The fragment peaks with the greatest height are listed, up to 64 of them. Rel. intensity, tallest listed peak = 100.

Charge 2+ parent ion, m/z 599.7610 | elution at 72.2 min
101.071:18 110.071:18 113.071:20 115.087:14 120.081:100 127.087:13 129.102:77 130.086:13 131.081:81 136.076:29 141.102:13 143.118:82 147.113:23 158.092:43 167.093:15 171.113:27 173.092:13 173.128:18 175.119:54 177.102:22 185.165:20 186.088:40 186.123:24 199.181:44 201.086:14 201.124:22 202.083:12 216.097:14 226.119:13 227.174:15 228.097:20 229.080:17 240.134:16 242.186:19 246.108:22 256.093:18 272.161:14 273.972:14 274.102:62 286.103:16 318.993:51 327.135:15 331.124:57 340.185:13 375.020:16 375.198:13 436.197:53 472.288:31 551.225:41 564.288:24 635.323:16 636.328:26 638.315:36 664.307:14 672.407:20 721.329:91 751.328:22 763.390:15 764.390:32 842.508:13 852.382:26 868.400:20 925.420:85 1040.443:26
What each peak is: 175.119 (y1 +R); 436.197 (y3 +TC(cam)); 551.225 (y4 +D); 664.307 (y5 +I); 721.329 (y6 +G); 868.400 (y7 +F); 925.420 (y8 +G); 1040.443 (y9 +D); 274.102 (b2 +(cam)-TD); 331.124 (b3 +G); 158.092 (y1-NH3); 256.093 (b2-H2O); 131.081 (a1); 246.108 (a2); 143.118 (internal GI-CO); 171.113 (internal GI); 120.081 (Imm-F)
Putative IDs:
  (cam)-TDGFGIDTC(cam)R, fairly high, 85%
Formula: C48H75N15O19S | Theoretical neutral mass: 1197.5084 Da | Precursor mass error: -0.8 ppm | Protein match: Calpain small subunit 1 (CAPNS1, P04632) | Protein positions: 136-145 | Precursor neutral mass: 1197.507 Da | Order not fixed by the main ion series: T8-C9

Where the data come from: Biological source: Homo sapiens. Sample conditions: material: skin stratum corneum (tape strip); clinical group: actinic keratosis lesion. enzyme=trypsin. Run on Q Exactive, fragmented with HCD.